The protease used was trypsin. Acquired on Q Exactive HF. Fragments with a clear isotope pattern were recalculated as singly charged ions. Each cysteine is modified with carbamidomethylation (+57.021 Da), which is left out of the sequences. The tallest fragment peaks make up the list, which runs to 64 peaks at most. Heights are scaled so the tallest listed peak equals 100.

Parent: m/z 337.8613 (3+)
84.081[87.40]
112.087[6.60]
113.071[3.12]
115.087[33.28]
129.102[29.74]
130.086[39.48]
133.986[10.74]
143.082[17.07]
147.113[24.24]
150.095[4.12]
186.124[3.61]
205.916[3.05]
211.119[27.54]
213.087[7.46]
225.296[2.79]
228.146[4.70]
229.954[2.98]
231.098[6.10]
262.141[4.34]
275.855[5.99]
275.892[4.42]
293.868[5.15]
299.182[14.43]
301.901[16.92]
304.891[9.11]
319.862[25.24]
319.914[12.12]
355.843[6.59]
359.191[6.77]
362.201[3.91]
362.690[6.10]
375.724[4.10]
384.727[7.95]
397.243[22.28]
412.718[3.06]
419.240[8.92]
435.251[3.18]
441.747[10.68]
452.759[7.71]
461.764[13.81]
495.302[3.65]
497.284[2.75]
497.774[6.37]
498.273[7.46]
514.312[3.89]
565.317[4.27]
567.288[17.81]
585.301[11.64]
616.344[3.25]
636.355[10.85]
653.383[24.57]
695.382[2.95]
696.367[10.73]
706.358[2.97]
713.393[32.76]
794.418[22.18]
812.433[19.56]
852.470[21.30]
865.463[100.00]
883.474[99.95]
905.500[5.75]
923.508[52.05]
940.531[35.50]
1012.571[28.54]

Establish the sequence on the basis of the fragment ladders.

The precursor is at m/z 337.8613, its charge is 3+, and its neutral mass is 1010.562 Da.

y series, C-terminal end first, starting from the mass of water plus a proton (19.018):
y1 147.113: +128.095 = K
y2 262.141: +115.028 = D
y3 359.191: +97.050 = P
y5 616.344: +257.153 = a gap (could be E + K, or R + T, in either order)
y6 713.393: +97.049 = P
y8 940.531: +227.138 = a gap (could be A + R, or L/I + N, or Q + V, in either order)
Last y -> MH+ (whole peptide): 71.04 = A

b ladder as read from the N-terminus, with a proton (1.007) as the base:
b2 143.082: +142.075 = perhaps A + A
b3 299.182: +156.100 = R
b5 497.284: +198.102 = a gap (could be P + T, in either order)
b6 653.383: +156.099 = R
b8 865.463: +212.080 = a gap (could be D + P, in either order)
From the last b ion up to MH+ less water: 128.10 = K

Given the precursor mass, the b ion at 143.082 and the y ion at 940.531 break bonds that are 71.04 apart: A
Given the precursor mass, the b ion at 497.284 and the y ion at 616.344 break bonds that are 101.05 apart: T

AARPTRPDK matches; calculated mass 1010.562 Da.

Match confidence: confident, 99%
Fragment assignments:
Imm-K-NH3 84.081
Imm-R-NH3 112.087
a2 115.087
y1-H2O 129.102
y1-NH3 130.086
b2 143.082
y1 147.113
b3++ 150.095
internal PD 213.087
internal AR 228.146
y2 262.141
b3 299.182
y3 359.191
b7++ 375.724
y7++ 435.251
y8-H2O++ 461.764
b5 497.284
y4-NH3 498.273
internal PTRPD 567.288
y5 616.344
b6-NH3 636.355
b6 653.383
y6-H2O 695.382
y6-NH3 696.367
y6 713.393
y7-NH3 852.470
b8 865.463
y8-NH3 923.508
y8 940.531